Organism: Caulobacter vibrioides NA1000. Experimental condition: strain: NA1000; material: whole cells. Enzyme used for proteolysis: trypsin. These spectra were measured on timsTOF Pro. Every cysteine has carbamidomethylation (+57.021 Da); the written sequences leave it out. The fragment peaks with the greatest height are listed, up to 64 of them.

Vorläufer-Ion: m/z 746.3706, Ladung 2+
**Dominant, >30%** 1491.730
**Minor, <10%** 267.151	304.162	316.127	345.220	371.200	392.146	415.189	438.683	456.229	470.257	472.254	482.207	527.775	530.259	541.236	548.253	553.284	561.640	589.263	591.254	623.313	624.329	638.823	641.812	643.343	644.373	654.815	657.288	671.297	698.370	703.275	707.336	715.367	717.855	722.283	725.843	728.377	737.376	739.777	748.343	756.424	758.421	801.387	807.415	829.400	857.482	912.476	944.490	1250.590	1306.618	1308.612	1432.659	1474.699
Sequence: GKGSSMWNAVEAVR
How sure: 0.90
Other contenders: nothing close
Modifications: none
Monoisotopic mass: 1490.7300 Da
Share of listed intensity explained: 66%
Cleavages seen: 6 of 13
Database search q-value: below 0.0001
Taxon: Caulobacter vibrioides
Measured neutral mass: 1490.727 Da
Order not shown by the fragments: G3-M6, A9-E11, A12-R14
Labelled peaks:
1491.730 → precursor
944.490 → y8
758.421 → y7
644.373 → y6
548.253 → b6
345.220 → y3
1306.618 → y12
737.376 → precursor-H2O^2
717.855 → y13^2
371.200 → y7-NH3^2